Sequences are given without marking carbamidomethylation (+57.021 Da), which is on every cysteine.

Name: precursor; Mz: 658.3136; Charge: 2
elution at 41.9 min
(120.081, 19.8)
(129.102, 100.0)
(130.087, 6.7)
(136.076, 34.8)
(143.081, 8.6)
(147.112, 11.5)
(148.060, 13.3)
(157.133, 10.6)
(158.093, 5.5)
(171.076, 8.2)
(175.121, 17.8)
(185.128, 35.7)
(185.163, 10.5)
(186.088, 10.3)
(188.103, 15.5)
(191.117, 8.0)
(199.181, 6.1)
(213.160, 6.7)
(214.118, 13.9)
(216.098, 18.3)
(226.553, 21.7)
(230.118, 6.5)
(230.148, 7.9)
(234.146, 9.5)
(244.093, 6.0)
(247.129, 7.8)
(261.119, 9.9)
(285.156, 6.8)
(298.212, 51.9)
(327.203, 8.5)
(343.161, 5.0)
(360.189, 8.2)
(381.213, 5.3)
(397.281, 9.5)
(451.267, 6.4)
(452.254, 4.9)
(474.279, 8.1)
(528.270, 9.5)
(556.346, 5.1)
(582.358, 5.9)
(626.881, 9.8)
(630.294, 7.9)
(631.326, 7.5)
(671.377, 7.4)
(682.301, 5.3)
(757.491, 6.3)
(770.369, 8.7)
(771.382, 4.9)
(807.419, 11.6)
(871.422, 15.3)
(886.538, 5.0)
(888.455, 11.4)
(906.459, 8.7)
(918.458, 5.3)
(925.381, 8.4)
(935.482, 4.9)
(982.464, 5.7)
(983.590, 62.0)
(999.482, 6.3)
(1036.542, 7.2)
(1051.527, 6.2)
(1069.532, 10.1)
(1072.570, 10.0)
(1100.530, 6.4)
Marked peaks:
y1	147.112
y2	234.146
y3	381.213
y6	770.369
y7	871.422
y8	999.482
y9	1100.530
b2	216.098
y1-H2O	129.102
y1-NH3	130.087
y7-CH4SO	807.419
y8-CH4SO	935.482
a2	188.103
imm. F	120.081
Possible sequences:
1. NTTQTLEM(ox)FSK, firm
Mods: oxidation on M8; Theoretical neutral mass: 1314.6126 Da; Matched intensity: 30%; Bonds covered: 7 of 10; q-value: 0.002; From protein: Methyl-accepting chemotaxis protein (Ferpe_0433, H9UAN0); Protein positions: 110-120; Organism: Fervidobacterium pennivorans; Order taken from the database: N1-T2, L6-M8

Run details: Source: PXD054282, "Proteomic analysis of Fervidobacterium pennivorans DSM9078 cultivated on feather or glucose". The sample derives from Fervidobacterium pennivorans DSM 9078. Proteolysis was carried out with trypsin. For these measurements the instrument was Orbitrap Exploris 480.